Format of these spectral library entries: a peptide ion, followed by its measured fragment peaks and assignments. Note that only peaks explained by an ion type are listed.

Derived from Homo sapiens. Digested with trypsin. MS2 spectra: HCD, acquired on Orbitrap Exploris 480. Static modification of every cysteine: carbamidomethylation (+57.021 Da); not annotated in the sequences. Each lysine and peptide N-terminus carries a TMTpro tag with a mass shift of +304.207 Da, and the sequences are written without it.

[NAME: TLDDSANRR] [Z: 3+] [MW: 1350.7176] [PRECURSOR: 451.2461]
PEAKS
112.087 248 [immonium R-NH3]
157.108 46 [y1-H2O]
158.092 48 [y1-NH3]
159.076 234 [int. SA]
175.119 622 [y1]
293.164 47 [y5-H2O²⁺]
293.656 63 [y5-NH3²⁺]
302.169 999 [y5²⁺]
305.214 119 [intact tag]
314.193 54 [y2-NH3]
351.168 63 [y6-NH3²⁺]
359.683 462 [y6²⁺]
378.267 40 [a1]
406.262 311 [b1]
428.236 218 [y3-NH3]
429.218 64 [int. SANR]
473.737 47 [y8²⁺]
499.273 169 [y4-NH3]
519.346 111 [b2]
586.305 224 [y5-NH3]
603.332 85 [y5]
634.373 137 [b3]
701.332 155 [y6-NH3]
718.358 64 [y6]
749.400 123 [b4]
816.358 201 [y7-NH3]
929.442 127 [y8-NH3]
946.470 40 [y8]
//
Confidence: confident, 99%